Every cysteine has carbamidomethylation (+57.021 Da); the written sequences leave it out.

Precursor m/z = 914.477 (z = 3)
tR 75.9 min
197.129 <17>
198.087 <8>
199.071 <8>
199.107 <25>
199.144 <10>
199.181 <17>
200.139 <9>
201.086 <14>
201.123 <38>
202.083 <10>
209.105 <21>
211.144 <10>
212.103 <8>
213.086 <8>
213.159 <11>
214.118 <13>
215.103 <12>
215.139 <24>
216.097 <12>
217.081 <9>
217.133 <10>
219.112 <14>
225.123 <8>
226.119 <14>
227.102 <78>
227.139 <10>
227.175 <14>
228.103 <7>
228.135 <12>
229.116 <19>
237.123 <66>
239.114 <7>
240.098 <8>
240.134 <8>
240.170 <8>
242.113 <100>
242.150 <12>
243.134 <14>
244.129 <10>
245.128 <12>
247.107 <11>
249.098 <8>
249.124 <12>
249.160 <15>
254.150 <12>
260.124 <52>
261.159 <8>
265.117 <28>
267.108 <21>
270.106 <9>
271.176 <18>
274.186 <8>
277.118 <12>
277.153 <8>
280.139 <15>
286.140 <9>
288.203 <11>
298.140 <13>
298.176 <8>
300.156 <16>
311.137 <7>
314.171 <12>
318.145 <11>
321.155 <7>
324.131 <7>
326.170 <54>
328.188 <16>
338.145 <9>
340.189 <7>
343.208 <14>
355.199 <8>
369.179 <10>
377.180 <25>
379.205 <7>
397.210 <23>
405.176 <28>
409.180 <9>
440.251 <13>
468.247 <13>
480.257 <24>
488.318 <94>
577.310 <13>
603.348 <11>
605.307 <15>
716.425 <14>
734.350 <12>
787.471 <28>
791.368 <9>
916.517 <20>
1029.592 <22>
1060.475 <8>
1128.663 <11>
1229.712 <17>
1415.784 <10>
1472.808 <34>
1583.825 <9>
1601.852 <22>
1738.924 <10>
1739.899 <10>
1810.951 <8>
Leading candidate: SATYLPEVAAHEGWTVIEAIDSLIR (99%)
PTMs: none
Order not fixed by the main ion series: S1-T3, Y4-A10, S22-L23, I24-R25
Identified fragments: 242.113 (b(3)-H2O) | 242.150 (int(VAA)) | 260.124 (b(3)) | 271.176 (y(2)-NH3) | 280.139 (int(AAH)) | 288.203 (y(2)) | 300.156 (int(EVA)) | 314.171 (int(IEA)) | 324.131 (int(HEG)) | 326.170 (int(PEV)) | 338.145 (int(AHE)) | 340.189 (int(LPE)) | 379.205 (int(VAAH)) | 397.210 (int(PEVA)) | 405.176 (b(4)-H2O) | 409.180 (int(AAHE)) | 468.247 (int(PEVAA)) | 488.318 (y(4)) | 603.348 (y(5)) | 605.307 (int(PEVAAH)) | 716.425 (y(6)) | 787.471 (y(7)) | 916.517 (y(8)) | 1029.592 (y(9)) | 1128.663 (y(10)) | 1229.712 (y(11)) | 1415.784 (y(12)) | 1472.808 (y(13)) | 1583.825 (y(14)-H2O) | 1601.852 (y(14)) | 1738.924 (y(15))

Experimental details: Protease used: trypsin. MS/MS fragmentation: HCD.